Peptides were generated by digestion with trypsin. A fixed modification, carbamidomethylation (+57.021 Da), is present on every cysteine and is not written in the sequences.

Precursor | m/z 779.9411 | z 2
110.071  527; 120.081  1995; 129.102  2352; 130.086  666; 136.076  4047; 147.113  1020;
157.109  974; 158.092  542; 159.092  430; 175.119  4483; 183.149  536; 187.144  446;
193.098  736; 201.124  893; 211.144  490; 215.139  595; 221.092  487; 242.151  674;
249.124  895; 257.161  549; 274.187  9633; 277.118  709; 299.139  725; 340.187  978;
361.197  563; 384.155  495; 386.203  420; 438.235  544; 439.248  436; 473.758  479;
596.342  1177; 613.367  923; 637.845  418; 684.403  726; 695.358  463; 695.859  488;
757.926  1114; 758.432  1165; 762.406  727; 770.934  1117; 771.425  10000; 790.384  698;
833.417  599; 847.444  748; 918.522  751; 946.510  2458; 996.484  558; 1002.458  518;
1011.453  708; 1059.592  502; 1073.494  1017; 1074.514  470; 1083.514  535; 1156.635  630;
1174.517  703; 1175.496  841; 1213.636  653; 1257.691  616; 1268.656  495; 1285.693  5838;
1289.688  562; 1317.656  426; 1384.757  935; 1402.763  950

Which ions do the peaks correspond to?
[(136.076, "imm. Y"), (157.109, "y1-H2O"), (158.092, "y1-NH3"), (175.119, "y1"), (183.149, "PI-CO internal"), (211.144, "PI internal"), (257.161, "y2-NH3"), (274.187, "y2"), (340.187, "PIE internal"), (386.203, "y3-NH3"), (473.758, "b9++"), (596.342, "y5-NH3"), (613.367, "y5"), (770.934, "prec-H2O++"), (771.425, "prec-NH3++"), (847.444, "b8"), (946.510, "b9"), (1156.635, "b11"), (1257.691, "a12"), (1268.656, "b12-NH3"), (1285.693, "b12"), (1289.688, "y12"), (1384.757, "b13"), (1402.763, "y13")]

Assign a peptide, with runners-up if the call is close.
1. RIGGATYQVPIEVR - 0.99

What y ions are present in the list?
y1, y2, y5, y12 and y13.

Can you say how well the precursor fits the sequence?
Taking 779.9386 as the calculated m/z, the error equals +3.2 ppm.